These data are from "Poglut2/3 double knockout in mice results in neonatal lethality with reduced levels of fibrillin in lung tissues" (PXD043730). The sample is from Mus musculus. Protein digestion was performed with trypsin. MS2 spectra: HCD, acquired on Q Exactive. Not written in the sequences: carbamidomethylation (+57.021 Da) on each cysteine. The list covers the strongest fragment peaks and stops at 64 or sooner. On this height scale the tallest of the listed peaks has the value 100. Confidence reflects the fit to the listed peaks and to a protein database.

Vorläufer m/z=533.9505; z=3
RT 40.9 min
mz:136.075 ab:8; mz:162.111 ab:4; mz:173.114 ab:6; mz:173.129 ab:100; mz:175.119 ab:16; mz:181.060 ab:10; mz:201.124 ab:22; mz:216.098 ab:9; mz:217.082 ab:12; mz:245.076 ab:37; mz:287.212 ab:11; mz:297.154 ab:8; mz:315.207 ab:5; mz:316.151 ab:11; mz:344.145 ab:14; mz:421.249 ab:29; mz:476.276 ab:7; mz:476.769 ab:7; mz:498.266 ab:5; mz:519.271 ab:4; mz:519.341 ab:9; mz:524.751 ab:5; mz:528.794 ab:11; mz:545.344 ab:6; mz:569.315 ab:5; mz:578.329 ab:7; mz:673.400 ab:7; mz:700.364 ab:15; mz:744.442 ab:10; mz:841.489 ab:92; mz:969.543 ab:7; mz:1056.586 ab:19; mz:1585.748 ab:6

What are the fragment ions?
mz,ion
175.119,y1
545.344,y4
673.400,y5
744.442,y6
841.489,y7
421.249,y7^2
969.543,y8
1056.586,y9
528.794,y9^2
578.329,y10^2
700.364,y12^2
201.124,b2
316.151,b3
476.276,y8-H2O^2
476.769,y8-NH3^2
173.129,a2
216.098,int. SQ
217.082,int. DE-CO
245.076,int. DE
297.154,int. QPA
344.145,int. DEV

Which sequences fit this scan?
SLDEVSQPAQELKR, probability 99%

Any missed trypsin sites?
It contains 1, located after K13.

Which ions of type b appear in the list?
b2 and b3.

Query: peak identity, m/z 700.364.
m/z 700.364 = y12^2; the last 12 residues (DEVSQPAQELKR), charge 2+.